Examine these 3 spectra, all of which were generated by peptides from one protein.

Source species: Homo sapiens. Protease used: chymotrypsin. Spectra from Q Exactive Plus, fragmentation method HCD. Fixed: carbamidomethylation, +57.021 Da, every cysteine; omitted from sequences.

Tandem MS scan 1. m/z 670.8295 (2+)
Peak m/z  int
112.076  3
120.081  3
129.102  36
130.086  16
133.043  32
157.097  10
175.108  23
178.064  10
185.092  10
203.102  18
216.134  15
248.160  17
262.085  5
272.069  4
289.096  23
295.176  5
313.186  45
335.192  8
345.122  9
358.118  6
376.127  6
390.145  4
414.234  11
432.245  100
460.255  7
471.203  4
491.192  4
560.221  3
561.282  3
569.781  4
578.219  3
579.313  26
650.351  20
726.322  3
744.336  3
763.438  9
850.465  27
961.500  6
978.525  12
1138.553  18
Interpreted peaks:
120.081	imm. F
133.043	imm. C(cam)
175.108	a2
185.092	b2-H2O
203.102	b2
216.134	int SK
248.160	y2
262.085	int TC
289.096	int CQ
295.176	int PSK-H2O
313.186	int PSK
335.192	y3
345.122	b3-H2O
358.118	int CQS-H2O
376.127	int CQS
390.145	int TCQ
414.234	y4-H2O
432.245	y4
460.255	int FPSK
491.192	b4
569.781	y10++
578.219	b5
579.313	y5
650.351	y6
744.336	b7-H2O
763.438	y7
850.465	y8
961.500	y9-NH3
978.525	y9
1138.553	y10
Best match: TTCQSIAFPSKT
How sure: almost certain
Other candidates: -

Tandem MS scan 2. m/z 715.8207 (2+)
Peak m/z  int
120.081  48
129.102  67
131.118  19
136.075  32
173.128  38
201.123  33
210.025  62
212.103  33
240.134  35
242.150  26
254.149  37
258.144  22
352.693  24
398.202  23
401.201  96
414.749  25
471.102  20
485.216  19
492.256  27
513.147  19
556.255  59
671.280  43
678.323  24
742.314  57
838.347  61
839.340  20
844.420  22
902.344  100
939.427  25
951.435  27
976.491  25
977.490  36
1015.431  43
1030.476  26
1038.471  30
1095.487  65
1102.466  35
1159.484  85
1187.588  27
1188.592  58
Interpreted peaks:
136.075	imm. Y
240.134	int SIG-H2O
254.149	b3-H2O
258.144	int SIG
398.202	b5-H2O
485.216	y3
492.256	y4-CH4SO
556.255	y4
671.280	y5
678.323	y6-CH4SO
742.314	y6
838.347	y7-CH4SO
902.344	y7
951.435	y8-CH4SO
1015.431	y8
1038.471	y9-CH4SO
1095.487	y10-CH4SO
1102.466	y9
1159.484	y10
Best match: ASIGSLCADARM[Oxidation]Y
How sure: almost certain
Other candidates: -

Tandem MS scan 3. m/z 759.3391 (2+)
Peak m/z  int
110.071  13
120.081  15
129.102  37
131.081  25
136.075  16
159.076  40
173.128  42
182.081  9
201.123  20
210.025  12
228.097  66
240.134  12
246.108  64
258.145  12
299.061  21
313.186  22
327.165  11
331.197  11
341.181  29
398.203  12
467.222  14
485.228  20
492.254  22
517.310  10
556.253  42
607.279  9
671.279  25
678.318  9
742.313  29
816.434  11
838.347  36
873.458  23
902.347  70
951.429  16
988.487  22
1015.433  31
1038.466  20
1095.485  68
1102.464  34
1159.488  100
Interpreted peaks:
131.081	a2
136.075	imm. Y
159.076	b2
173.128	int SI-CO
182.081	y1
201.123	int SI
228.097	b3-H2O
240.134	int SIG-H2O
246.108	b3
258.145	int SIG
341.181	b4-H2O
398.203	b5-H2O
492.254	y4-CH4SO
556.253	y4
607.279	y5-CH4SO
671.279	y5
678.318	y6-CH4SO
742.313	y6
838.347	y7-CH4SO
902.347	y7
951.429	y8-CH4SO
1015.433	y8
1038.466	y9-CH4SO
1095.485	y10-CH4SO
1102.464	y9
1159.488	y10
Best match: SASIGSLCADARM[Oxidation]Y
How sure: almost certain
Other candidates: -

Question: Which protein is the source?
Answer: Myelin proteolipid protein (PLP1, P60201).

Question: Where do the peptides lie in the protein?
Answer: TTCQSIAFPSKT (182-193), SASIGSLCADARMY (194-207), ASIGSLCADARMY (195-207).

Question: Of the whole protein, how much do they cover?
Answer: Of 277 residues, they cover 26 (9%).